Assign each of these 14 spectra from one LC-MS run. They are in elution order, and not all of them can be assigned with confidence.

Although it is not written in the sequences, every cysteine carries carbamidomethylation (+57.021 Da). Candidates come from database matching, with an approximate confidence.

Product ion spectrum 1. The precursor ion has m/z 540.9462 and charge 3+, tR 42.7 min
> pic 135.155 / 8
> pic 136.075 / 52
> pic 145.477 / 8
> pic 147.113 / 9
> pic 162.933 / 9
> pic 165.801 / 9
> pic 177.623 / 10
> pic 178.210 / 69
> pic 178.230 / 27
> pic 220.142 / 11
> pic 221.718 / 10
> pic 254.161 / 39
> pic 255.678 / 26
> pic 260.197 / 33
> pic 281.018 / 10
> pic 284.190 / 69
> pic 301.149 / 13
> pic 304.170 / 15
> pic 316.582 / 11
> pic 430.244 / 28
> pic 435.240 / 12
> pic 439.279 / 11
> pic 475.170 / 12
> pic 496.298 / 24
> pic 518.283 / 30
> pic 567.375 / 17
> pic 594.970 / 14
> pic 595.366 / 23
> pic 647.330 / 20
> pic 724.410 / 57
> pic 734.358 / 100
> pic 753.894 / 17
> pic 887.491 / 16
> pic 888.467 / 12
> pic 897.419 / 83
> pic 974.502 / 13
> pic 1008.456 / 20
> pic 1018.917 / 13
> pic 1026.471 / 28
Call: RPK(+114.04)VEYSEEELK
Certainty: 99%
Formula: C70H113N19O25; Precursor error: +0.8 ppm; Organism: Homo sapiens; Precursor neutral mass: 1619.817 Da
Peak annotations: 136.075 (immonium Y), 147.113 (y1), 254.161 (b2), 260.197 (y2), 435.240 (b6-H2O++), 475.170 (SEEE internal), 496.298 (b3), 518.283 (y4), 567.375 (a4), 595.366 (b4), 647.330 (y5), 724.410 (b5), 734.358 (y6), 897.419 (y7), 974.502 (b7), 1008.456 (y8-H2O), 1026.471 (y8)

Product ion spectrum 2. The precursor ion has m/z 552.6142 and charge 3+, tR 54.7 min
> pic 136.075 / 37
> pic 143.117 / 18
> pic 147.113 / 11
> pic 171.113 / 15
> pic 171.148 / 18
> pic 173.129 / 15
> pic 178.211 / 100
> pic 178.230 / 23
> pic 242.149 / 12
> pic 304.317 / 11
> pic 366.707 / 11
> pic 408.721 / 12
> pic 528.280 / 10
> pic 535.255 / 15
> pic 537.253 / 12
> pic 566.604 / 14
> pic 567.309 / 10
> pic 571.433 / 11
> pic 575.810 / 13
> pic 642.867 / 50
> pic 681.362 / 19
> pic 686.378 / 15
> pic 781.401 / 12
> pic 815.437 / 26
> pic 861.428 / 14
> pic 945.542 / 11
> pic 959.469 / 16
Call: LQEVLNDYYK(+114.04)EK
Certainty: 80%
Other possibilities: LQEVLNDYYKEK(+114.04) (prob. 5%)
The doubt is over which residue is modified.
Organism: Homo sapiens; Precursor neutral mass: 1654.821 Da
Peak annotations (top candidate): 136.075 (immonium Y), 147.113 (y1), 242.149 (b2), 537.253 (y7++), 681.362 (y4)

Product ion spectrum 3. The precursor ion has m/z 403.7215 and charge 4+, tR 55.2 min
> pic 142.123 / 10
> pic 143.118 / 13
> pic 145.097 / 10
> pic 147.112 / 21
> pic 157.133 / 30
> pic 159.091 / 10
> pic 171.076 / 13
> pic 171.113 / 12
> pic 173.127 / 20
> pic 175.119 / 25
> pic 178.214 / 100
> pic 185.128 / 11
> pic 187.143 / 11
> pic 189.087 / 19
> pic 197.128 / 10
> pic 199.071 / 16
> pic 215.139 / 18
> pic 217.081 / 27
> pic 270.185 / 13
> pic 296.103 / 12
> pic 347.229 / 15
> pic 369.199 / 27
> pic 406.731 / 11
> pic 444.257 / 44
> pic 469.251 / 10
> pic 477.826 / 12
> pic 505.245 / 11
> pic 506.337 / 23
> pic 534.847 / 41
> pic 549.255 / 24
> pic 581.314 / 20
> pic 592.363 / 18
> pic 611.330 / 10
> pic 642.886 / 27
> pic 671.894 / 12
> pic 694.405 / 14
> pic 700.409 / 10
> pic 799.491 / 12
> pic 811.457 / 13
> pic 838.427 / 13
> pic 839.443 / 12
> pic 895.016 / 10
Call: ALELNM(+15.99)LSLK(+114.04)GHR
Certainty: 90%
Formula: C68H118N22O21S; Precursor error: +0.4 ppm; Organism: Homo sapiens; Precursor neutral mass: 1610.857 Da
Peak annotations: 157.133 (a2), 175.119 (y1), 185.128 (b2), 369.199 (y3), 611.330 (y4), 811.457 (y6)

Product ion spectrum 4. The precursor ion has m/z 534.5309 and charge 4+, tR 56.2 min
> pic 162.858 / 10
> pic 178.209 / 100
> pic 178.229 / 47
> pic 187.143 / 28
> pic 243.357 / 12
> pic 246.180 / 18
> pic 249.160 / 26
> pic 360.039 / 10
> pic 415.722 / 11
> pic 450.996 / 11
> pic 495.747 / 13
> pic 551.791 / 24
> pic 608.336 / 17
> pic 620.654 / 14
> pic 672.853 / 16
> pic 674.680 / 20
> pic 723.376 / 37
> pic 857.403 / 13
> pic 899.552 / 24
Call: IYGNK(+114.04)TELLVDRDEEVK
Certainty: 90%
Formula: C92H151N25O33; Precursor error: +1.8 ppm; Organism: Homo sapiens; Precursor neutral mass: 2134.094 Da
Peak annotations: 246.180 (y2), 249.160 (a2), 551.791 (y9++), 608.336 (y10++), 672.853 (y11++), 674.680 (y16+++), 723.376 (y12++)

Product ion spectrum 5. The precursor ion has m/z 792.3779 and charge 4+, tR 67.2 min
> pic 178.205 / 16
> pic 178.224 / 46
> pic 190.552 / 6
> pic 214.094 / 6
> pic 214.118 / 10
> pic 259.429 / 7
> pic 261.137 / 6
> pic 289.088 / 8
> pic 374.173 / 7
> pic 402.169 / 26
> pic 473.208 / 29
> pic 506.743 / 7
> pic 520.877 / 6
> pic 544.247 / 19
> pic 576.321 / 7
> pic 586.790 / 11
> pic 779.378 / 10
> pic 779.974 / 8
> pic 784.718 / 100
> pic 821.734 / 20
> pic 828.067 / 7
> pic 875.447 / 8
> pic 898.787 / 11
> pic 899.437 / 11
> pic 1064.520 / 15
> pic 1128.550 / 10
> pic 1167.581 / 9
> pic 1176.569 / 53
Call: (+42.01)-MDLAAAAEPGAGSQHLEVRDEVAEK(+114.04)CQK
Certainty: 55%
Other possibilities: (+42.01)-MDLAAAAEPGAGSQHLEVRDEVAEKCQK(+114.04) (prob. 5%)
The doubt is over which residue is modified.
Precursor neutral mass: 3165.482 Da
Peak annotations (top candidate): 214.118 (AAA internal), 289.088 (b2), 374.173 (a3), 402.169 (b3), 473.208 (b4), 544.247 (b5), 784.718 (y20+++), 1167.581 (y20-H2O++), 1176.569 (y20++)

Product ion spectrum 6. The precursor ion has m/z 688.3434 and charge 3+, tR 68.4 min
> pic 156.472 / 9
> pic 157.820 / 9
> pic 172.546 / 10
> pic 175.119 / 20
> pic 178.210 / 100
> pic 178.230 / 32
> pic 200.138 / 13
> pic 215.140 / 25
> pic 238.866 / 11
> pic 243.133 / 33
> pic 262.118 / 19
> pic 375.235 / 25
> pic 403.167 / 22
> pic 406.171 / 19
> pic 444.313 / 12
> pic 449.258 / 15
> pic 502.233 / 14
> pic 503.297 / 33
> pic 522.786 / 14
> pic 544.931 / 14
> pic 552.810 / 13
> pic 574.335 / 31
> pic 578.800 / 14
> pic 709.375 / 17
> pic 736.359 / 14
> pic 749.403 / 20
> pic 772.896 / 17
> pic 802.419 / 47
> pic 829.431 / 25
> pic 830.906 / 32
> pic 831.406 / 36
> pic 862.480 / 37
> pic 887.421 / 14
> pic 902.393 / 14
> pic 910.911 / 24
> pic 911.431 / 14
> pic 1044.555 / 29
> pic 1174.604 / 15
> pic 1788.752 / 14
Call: SGFNLEELEK(+114.04)NNAQSIR
Certainty: 99%
Formula: C86H139N27O32; Precursor error: +0.2 ppm; Organism: Homo sapiens; Precursor neutral mass: 2062.008 Da
Peak annotations: 175.119 (y1), 375.235 (y3), 406.171 (b4), 502.233 (b5-NH3), 503.297 (y4), 522.786 (y8++), 574.335 (y5), 578.800 (y9-NH3++), 736.359 (b12-H2O++), 772.896 (y12++), 802.419 (y7), 829.431 (y13++), 1044.555 (y8)

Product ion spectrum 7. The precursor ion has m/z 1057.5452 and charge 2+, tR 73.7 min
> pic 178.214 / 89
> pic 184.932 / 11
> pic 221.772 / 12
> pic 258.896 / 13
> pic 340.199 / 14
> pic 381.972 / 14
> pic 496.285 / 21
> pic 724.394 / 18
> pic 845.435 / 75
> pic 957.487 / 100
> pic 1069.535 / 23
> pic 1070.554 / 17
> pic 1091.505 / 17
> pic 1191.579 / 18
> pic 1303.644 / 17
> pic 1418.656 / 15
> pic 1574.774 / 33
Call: ISPK(+114.04)GVDIVMDPLGGSDTAK
Certainty: 90%
Formula: C90H152N24O32S; Precursor error: +1.6 ppm; Organism: Homo sapiens; Precursor neutral mass: 2113.076 Da
Peak annotations: 340.199 (PK(+114.04) internal), 496.285 (PK(+114.04)GV internal), 724.394 (PK(+114.04)GVDI internal), 845.435 (y9), 957.487 (y18++), 1091.505 (y11), 1303.644 (y13), 1574.774 (y16)

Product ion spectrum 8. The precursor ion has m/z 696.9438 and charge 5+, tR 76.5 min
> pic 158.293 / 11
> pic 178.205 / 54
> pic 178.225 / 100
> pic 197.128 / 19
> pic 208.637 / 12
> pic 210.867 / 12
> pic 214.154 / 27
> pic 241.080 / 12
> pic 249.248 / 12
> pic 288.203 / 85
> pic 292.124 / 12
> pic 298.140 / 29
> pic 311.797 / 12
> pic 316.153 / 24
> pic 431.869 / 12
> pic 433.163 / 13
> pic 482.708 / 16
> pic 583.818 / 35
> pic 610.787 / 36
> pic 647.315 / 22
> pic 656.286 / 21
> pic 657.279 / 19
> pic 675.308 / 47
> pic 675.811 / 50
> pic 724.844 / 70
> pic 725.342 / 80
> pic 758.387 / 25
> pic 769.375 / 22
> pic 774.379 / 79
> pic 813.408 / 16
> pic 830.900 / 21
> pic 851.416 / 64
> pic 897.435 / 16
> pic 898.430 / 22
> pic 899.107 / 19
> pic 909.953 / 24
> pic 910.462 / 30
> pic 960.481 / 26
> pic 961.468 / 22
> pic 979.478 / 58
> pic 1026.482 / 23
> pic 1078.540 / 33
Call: QLSSEELEQFQK(+114.04)TGTIVVEGHELHDEDIR
Certainty: 90%
Formula: C148H234N42O55; Precursor error: +0.6 ppm; Organism: Homo sapiens; Precursor neutral mass: 3479.683 Da
Peak annotations: 214.154 (a2), 288.203 (y2), 610.787 (y10++), 656.286 (b6-H2O), 657.279 (b6-NH3), 675.308 (y11++), 675.811 (y11++ 13C), 724.844 (y12++), 725.342 (y12++ 13C), 769.375 (b7-H2O), 774.379 (y13++), 851.416 (b14-H2O++), 897.435 (y7), 898.430 (b8-H2O), 909.953 (y16++), 910.462 (y16++ 13C), 960.481 (y17++), 979.478 (y24+++), 1026.482 (y8)

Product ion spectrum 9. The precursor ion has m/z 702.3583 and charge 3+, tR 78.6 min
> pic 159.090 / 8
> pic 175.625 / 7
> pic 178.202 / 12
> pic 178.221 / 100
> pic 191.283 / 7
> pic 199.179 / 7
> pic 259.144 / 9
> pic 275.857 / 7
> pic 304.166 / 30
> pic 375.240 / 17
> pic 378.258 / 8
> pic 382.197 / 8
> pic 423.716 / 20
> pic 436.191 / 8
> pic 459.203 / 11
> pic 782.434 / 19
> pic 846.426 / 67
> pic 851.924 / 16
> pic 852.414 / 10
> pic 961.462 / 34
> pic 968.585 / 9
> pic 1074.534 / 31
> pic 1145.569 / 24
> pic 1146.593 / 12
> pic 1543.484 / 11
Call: VGFVGISNWALDPAK(+114.04)M(+15.99)NR
Certainty: 90%
Formula: C93H145N27O27S; Precursor error: +0.3 ppm; Organism: Homo sapiens; Precursor neutral mass: 2104.053 Da
Peak annotations: 159.090 (immonium W), 304.166 (b3), 423.716 (y6++), 436.191 (y3), 846.426 (y6), 851.924 (y14++), 961.462 (y7), 1074.534 (y8), 1145.569 (y9)

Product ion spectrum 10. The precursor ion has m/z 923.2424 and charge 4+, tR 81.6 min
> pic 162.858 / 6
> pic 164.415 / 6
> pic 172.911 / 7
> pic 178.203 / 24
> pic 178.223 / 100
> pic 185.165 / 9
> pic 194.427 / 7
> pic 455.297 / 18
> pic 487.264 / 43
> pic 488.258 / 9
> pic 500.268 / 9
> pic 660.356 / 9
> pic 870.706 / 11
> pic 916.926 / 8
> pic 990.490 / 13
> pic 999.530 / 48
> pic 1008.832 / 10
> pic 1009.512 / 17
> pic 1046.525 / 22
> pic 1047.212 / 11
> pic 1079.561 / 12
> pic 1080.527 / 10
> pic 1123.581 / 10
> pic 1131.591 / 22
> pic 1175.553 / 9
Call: VLK(+114.04)VLSVCSSNKPAIVEAGGMQALGLHLTDPSQR
Certainty: 60%
Precursor neutral mass: 3688.940 Da
Peak annotations: 185.165 (a2), 455.297 (b3), 487.264 (y4), 990.490 (y19++), 1123.581 (y10)

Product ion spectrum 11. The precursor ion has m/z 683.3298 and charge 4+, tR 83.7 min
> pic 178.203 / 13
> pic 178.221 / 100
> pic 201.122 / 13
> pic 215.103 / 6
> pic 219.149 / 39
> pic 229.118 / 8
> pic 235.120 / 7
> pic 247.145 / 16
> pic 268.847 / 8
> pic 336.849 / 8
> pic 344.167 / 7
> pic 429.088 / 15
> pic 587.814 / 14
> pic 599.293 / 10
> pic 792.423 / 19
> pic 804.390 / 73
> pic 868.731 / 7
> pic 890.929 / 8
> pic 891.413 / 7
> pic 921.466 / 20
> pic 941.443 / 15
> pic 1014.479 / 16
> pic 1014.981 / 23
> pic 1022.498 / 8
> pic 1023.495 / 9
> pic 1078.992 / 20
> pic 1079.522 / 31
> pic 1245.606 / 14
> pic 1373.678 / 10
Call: VFVDIEFTGDPHQFEQK(+114.04)FNYR
Certainty: 90%
Formula: C126H176N32O37; Precursor error: +1.0 ppm; Organism: Homo sapiens; Precursor neutral mass: 2729.290 Da
Peak annotations: 219.149 (a2), 247.145 (b2), 599.293 (y4), 804.390 (y11++), 1014.479 (y15++), 1014.981 (y15++ 13C), 1078.992 (y16++), 1245.606 (y8), 1373.678 (y9)

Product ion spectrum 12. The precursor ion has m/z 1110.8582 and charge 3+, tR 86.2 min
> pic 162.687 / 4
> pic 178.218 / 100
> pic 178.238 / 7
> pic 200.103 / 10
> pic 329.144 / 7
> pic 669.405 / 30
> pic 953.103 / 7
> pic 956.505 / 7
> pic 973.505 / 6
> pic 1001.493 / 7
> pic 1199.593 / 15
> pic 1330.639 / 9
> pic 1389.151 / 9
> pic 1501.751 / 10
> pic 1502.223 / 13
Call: AQEPESGLSEETQVK(+114.04)CLMDQATDPNILGR
Certainty: 60%
Precursor neutral mass: 3329.553 Da
Peak annotations: 200.103 (b2), 329.144 (b3), 669.405 (y6), 956.505 (y9), 1199.593 (y11), 1330.639 (y12)

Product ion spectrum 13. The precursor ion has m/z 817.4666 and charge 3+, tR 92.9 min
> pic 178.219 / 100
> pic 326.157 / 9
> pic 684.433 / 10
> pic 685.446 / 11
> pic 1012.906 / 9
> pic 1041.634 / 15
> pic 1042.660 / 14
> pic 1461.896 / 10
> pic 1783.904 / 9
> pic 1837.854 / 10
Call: NILSSQSMQPPIIPLFPVVK(+114.04)K
Certainty: 55%
Other possibilities: NILSSQSMQPPIIPLFPVVKK(+114.04) (prob. 5%)
The doubt is over which residue is modified.
Precursor neutral mass: 2449.378 Da
Peak annotations (top candidate): 684.433 (y5), 1041.634 (y8), 1461.896 (y12)

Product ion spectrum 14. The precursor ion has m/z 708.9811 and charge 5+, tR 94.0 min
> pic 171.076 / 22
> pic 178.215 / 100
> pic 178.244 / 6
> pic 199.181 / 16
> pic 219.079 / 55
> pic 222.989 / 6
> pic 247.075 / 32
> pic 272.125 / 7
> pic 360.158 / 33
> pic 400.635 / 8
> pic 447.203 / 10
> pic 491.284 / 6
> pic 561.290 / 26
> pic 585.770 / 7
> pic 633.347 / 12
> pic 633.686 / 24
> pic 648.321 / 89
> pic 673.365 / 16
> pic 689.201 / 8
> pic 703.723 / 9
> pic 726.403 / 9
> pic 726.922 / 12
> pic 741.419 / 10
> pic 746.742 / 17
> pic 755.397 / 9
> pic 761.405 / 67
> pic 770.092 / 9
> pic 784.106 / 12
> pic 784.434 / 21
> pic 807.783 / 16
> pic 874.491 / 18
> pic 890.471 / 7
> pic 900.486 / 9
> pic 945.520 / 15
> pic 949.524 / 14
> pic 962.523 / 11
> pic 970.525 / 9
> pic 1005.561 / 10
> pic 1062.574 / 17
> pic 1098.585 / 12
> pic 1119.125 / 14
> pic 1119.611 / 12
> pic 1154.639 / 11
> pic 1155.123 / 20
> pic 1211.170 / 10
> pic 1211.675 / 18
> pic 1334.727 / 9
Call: DMLLANPHELSLLK(+114.04)ERNPPLAEALLSGDLEK
Certainty: 60%
Precursor neutral mass: 3539.869 Da
Peak annotations: 219.079 (a2), 247.075 (b2), 272.125 (AEA internal), 360.158 (b3), 561.290 (y5), 648.321 (y6), 761.405 (y7), 874.491 (y8), 945.520 (y9)

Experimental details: Sample: Homo sapiens. Recorded for this sample: strain: HEK293T; material: cells; genotype: mysterin RING finger and ATPase mutant (H4014N/K2426A/K2775A) overexpression; extract: K-ε-GG ubiquitin remnant peptide enrichment. The proteins were cleaved with trypsin. Recorded with HCD fragmentation (instrument: Orbitrap Fusion Lumos).